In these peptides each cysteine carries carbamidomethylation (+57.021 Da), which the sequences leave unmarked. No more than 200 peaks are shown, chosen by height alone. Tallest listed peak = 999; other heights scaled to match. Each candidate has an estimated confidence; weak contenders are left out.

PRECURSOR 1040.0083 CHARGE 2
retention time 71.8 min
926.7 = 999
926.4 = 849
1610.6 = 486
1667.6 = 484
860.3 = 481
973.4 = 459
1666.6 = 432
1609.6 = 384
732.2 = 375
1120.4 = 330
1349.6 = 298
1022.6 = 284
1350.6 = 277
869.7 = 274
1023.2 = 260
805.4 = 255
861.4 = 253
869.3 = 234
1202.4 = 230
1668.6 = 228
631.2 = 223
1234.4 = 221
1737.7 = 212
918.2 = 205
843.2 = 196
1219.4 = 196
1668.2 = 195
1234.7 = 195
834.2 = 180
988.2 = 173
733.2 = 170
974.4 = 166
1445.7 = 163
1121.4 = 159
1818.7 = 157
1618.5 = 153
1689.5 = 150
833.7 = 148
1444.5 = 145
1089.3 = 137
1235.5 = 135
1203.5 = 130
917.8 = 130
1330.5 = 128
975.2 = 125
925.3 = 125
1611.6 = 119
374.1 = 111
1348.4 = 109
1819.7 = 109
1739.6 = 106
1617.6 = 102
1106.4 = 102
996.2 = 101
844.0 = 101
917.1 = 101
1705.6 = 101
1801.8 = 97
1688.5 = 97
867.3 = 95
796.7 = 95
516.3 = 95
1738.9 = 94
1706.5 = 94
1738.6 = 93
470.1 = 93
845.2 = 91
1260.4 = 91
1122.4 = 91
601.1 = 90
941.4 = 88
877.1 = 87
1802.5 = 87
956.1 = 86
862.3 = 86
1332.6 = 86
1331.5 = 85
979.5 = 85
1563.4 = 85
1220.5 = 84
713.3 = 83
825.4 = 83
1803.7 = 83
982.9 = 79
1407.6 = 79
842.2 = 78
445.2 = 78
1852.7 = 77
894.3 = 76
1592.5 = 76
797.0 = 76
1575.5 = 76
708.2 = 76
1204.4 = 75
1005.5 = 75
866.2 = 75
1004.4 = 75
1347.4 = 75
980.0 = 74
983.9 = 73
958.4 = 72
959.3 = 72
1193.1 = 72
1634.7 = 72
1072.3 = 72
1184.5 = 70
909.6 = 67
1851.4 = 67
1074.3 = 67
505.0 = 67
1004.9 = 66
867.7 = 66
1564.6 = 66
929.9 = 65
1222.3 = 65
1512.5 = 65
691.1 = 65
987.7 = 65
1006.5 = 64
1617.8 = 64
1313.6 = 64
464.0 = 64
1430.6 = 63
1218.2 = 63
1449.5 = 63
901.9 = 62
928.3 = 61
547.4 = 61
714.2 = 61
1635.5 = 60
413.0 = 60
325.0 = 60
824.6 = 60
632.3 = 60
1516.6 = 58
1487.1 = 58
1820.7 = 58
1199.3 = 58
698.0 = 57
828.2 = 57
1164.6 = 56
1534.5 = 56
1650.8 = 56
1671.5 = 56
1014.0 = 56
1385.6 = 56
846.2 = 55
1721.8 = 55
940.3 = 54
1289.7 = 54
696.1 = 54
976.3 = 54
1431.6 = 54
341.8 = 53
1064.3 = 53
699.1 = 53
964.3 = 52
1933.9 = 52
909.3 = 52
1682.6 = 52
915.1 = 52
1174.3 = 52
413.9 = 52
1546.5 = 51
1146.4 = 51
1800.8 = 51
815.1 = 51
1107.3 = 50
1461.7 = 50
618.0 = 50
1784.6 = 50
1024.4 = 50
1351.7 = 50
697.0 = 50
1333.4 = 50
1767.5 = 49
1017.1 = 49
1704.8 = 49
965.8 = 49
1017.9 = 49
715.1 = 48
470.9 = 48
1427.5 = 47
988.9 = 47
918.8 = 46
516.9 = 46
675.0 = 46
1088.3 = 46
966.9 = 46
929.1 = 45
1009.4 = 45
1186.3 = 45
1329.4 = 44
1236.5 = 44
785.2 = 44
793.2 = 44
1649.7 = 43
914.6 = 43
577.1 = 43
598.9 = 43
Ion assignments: 325.0 b3-NH3 | 374.1 y3 | 413.0 b4 | 445.2 y4 | 470.1 b5 | 516.3 y5 | 631.2 y6 | 632.3 y6 isotope | 713.3 b7-NH3 | 732.2 y7 | 733.2 y7 isotope | 805.4 y14²⁺ | 828.2 b8-NH3 | 833.7 y15²⁺ | 843.2 y8-NH3 | 860.3 y8 | 861.4 y8 isotope | 869.3 y16²⁺ | 926.7 y17²⁺ | 973.4 y9 | 974.4 y9 isotope | 1088.3 b10-H2O | 1089.3 b10-NH3 | 1106.4 b10 | 1107.3 b10 isotope | 1120.4 y10 | 1121.4 y10 isotope | 1202.4 b11-NH3 | 1203.5 b11-NH3 isotope | 1219.4 b11 | 1220.5 b11 isotope | 1234.4 y11 | 1329.4 b12-H2O | 1330.5 b12-NH3 | 1331.5 b12-NH3 isotope | 1347.4 b12 | 1349.6 y12 | 1350.6 y12 isotope | 1546.5 b14-NH3 | 1563.4 b14 | 1564.6 b14 isotope | 1609.6 y14 | 1617.6 b15-NH3 | 1634.7 b15 | 1666.6 y15 | 1667.6 y15 isotope | 1705.6 b16 | 1706.5 b16 isotope | 1737.7 y16 | 1738.6 y16 isotope | 1801.8 b17-NH3 | 1818.7 b17 | 1819.7 b17 isotope
Plausible peptides:
#1 NINAGPYDNFIQTDAAINK, very high, 99%
PTMs: none
Cleavages seen: 15 of 18
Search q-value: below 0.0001

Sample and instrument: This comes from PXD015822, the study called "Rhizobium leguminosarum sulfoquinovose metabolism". The biological material was derived from Rhizobium cf. leguminosarum. The study examines how Rhizobium leguminosarum metabolises sulfoquinovose by comparing whole-cell proteomes of cultures grown with and without sulfoquinovose. Five biological replicates per growth condition were analysed by label-free quantification. Sample conditions: material: whole cell lysate; treatment: sulfoquinovose. Digestion was done with trypsin. The spectra come from LTQ Orbitrap Elite, and fragmentation was by CID. The fragment scans are low resolution (about ±0.5 m/z).